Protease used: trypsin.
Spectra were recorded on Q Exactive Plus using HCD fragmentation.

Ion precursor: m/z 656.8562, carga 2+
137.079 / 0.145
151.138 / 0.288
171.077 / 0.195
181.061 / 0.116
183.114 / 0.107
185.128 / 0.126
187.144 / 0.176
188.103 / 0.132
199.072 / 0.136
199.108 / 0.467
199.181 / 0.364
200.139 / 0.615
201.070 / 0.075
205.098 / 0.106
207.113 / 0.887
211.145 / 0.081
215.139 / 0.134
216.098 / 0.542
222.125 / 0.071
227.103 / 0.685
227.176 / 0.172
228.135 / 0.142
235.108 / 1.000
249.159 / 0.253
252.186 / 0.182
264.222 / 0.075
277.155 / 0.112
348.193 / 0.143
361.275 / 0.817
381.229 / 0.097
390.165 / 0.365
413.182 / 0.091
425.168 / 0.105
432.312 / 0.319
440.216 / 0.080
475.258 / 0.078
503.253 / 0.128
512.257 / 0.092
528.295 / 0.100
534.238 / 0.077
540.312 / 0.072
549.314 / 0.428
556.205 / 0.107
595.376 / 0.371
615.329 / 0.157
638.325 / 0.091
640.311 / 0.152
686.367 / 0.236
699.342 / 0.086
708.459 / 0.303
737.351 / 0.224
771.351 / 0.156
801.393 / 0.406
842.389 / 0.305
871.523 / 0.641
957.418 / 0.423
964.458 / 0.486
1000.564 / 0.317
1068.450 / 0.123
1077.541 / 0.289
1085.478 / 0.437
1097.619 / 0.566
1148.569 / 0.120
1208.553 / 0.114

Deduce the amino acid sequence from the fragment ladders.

The neutral mass of the precursor (m/z 656.8562, 2+) is 1311.698 Da.

y series from the C-terminal end, starting value H2O + H+ (19.018):
y1 151.138: +132.120 = K(+4.03)
y2 264.222: +113.084 = L/I
y3 361.275: +97.053 = P
y4 432.312: +71.037 = A
y5 595.376: +163.064 = Y
y6 708.459: +113.083 = L/I
y7 871.523: +163.064 = Y
y8 1000.564: +129.041 = E
y9 1097.619: +97.055 = P
Going from the last y ion to the whole peptide (MH+): 215.09 = tentatively N + T, or Q + S, order unknown

Result: {215.09}PEYLYAPLK(+4), incomplete where a mass is shown. I and L are not distinguished.

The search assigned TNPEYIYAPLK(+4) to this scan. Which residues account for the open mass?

215.09 Da is TN, whose residues add up to 215.091.
Total: 1311.701 Da calculated, 1311.698 Da from the precursor.

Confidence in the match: 0.99
Assigned peaks:
- 151.138: y1
- 188.103: a2
- 199.072: b2-NH3
- 216.098: b2
- 264.222: y2
- 348.193: internal IYA
- 361.275: y3
- 390.165: internal PEY
- 425.168: b4-NH3
- 432.312: y4
- 440.216: internal YIY
- 503.253: internal PEYI
- 540.312: y9-H2O^2
- 549.314: y9^2
- 595.376: y5
- 708.459: y6
- 737.351: internal PEYIYA
- 871.523: y7
- 1000.564: y8
- 1097.619: y9